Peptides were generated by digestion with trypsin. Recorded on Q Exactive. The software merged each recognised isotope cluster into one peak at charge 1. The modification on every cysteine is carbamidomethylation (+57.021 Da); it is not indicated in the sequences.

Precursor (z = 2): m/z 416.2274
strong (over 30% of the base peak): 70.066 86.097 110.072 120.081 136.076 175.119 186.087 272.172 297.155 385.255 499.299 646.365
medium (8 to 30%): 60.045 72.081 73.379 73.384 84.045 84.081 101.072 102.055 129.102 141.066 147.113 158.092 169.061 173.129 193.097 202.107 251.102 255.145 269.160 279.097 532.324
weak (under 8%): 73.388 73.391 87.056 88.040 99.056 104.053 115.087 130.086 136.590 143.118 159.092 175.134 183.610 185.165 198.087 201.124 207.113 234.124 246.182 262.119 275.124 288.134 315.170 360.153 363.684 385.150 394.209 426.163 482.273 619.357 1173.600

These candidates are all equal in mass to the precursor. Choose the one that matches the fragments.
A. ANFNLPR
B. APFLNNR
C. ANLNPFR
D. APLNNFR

Option A, ANFNLPR. b and y ions matched in the spectrum: 6 for A, 1 for B, 3 for C and 1 for D.

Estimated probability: 0.99
Labelled peaks:
y1: 175.119
y2: 272.172
y3: 385.255
y4: 499.299
y5: 646.365
b2: 186.087
y2-NH3: 255.145
y4-NH3: 482.273
y5-NH3^2: 315.170
b2-NH3: 169.061
a2: 158.092
int NF-CO: 234.124
int NF: 262.119
imm. P: 70.066
imm. L/I: 86.097
imm. N: 87.056
imm. F: 120.081